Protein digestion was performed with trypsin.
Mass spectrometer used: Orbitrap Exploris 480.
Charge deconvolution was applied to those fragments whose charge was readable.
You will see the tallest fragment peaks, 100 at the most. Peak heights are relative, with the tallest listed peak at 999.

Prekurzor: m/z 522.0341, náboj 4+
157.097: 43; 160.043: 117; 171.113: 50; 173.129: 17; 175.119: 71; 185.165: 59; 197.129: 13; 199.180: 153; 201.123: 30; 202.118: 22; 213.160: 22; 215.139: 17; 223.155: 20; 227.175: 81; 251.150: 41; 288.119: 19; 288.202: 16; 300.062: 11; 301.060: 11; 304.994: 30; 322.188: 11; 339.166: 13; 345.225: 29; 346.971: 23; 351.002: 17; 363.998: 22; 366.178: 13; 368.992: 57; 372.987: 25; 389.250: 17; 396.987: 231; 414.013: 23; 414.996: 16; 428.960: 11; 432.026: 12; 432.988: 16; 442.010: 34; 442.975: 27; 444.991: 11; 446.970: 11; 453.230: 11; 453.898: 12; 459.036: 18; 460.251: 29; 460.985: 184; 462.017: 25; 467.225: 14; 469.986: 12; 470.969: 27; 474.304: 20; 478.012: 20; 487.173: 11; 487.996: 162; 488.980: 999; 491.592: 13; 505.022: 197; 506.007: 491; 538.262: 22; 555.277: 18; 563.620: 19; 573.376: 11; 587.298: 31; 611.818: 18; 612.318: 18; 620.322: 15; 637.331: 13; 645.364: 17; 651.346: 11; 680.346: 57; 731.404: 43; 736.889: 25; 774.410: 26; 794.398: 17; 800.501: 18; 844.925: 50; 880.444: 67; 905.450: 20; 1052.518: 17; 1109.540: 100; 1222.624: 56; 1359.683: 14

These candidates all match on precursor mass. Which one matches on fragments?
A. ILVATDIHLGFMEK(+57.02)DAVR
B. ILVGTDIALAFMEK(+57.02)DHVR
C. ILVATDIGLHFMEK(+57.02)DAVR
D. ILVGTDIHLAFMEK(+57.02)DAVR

ILVATDIHLGFMEK(+57.02)DAVR, listed as A. Per candidate, the matched b and y ions number 24 for A, 5 for B, 20 for C and 12 for D.

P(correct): 0.90
Fragment matches: 175.119 -> y1, 199.180 -> a2, 227.175 -> b2, 288.119 -> ATD internal, 345.225 -> y3, 366.178 -> DIH internal, 453.230 -> y7^2, 453.898 -> y11^3, 460.251 -> y4, 467.225 -> TDIH internal, 491.592 -> y12^3, 555.277 -> y9^2, 563.620 -> y14^3, 587.298 -> y15^3, 611.818 -> y10^2, 612.318 -> y10^2 M+1, 620.322 -> y16^3, 645.364 -> y5, 680.346 -> y11^2, 736.889 -> y12^2, 774.410 -> y6, 794.398 -> y13^2, 844.925 -> y14^2, 880.444 -> y15^2, 905.450 -> y7, 1052.518 -> y8, 1109.540 -> y9, 1222.624 -> y10, 1359.683 -> y11